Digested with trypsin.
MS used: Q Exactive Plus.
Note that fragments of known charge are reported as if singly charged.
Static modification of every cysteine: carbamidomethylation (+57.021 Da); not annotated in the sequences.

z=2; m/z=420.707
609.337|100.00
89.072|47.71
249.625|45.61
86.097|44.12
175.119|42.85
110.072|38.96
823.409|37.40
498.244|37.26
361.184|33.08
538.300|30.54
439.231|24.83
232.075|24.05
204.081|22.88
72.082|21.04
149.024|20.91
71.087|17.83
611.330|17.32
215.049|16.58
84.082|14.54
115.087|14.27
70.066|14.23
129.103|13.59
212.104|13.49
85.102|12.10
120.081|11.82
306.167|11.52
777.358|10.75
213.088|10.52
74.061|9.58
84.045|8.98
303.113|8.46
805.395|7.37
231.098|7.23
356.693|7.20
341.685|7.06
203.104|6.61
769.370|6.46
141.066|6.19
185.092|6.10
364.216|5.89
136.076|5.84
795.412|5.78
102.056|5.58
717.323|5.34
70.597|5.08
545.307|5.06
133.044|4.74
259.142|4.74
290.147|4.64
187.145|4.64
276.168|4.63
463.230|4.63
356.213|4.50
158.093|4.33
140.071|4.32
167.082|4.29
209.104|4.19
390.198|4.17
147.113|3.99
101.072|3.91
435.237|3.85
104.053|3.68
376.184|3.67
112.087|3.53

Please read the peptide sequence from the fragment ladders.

The 2+ precursor ion, m/z 420.707, has neutral mass 839.399 Da.

y series, reading in from the C-terminus, initial value water plus a proton (19.018):
y1 175.119: +156.101 = R
y2 276.168: +101.049 = T
y3 439.231: +163.063 = Y
y4 538.300: +99.069 = V
y5 609.337: +71.037 = A
y6 769.370: +160.033 = C(+57.02)
Final y -> MH+: 71.04 = A

For the b series, read from the N-terminus and start from a proton (1.007):
b2 232.075: +231.068 = a gap that could be A + C(+57.02)
b3 303.113: +71.038 = A

Peptide: ACAVYTR | calculated mass: 839.396 Da.

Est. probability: 99%
Fragment assignments:
175.12,y1
276.17,y2
439.23,y3
538.30,y4
609.34,y5
769.37,y6
232.08,b2
303.11,b3
158.09,y1-NH3
259.14,y2-NH3
376.18,y6-H2O++
204.08,a2
72.08,V immonium
74.06,T immonium
112.09,R-NH3 immonium
133.04,C(cam) immonium
136.08,Y immonium